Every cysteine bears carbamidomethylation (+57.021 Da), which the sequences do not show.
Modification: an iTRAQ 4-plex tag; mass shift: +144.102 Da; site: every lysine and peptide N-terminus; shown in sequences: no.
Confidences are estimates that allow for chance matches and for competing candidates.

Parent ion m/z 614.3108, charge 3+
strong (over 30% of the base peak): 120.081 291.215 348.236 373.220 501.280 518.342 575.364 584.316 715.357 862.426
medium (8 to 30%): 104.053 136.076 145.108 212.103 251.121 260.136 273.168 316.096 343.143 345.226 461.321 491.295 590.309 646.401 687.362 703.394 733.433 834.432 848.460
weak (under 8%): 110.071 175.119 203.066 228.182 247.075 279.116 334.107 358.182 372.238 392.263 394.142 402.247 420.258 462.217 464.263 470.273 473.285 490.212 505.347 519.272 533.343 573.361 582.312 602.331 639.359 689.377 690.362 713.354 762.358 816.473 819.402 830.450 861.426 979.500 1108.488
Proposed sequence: DIPNMFMDSAGGLGK
ID confidence: high, 99%
Lower-ranked matches: nothing close
Modifications: only the fixed ones
Molecular formula: C74[13C]6H129N19[15N]2O24S2
Monoisotopic mass: 1839.9103 Da
Share of listed intensity explained: 79%
Bonds covered: 14 of 14
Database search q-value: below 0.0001
From protein: Erlin-2 (Erlin2, Q8BFZ9)
Species: Mus musculus
Neutral mass: 1839.911 Da
Residues the ladder does not order: none
Annotated peaks: 584.316 b4 | 575.364 y5 | 715.357 b5 | 348.236 y2 | 120.081 F immonium | 373.220 b2 | 291.215 y1 | 862.426 b6 | 518.342 y4 | 104.053 M immonium | 461.321 y3 | 646.401 y6 | 687.362 a5 | 260.136 b1 | 733.433 y7 | 848.460 y8 | 145.108 intact tag | 834.432 a6 | 316.096 int. MDS-H2O | 212.103 int. PN | 251.121 int. MF-CO | 343.143 int. PNM | 345.226 a2 | 247.075 int. MD | 979.500 y9 | 394.142 int. FMD | 203.066 int. DS | 470.273 b3 | 279.116 int. MF | 490.212 int. PNMF | 1108.488 b8 | 830.450 y8-H2O | 334.107 int. MDS

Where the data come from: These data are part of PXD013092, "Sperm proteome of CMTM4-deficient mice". Source organism: Mus musculus. The protease used was trypsin. Instrument for these spectra: Q Exactive.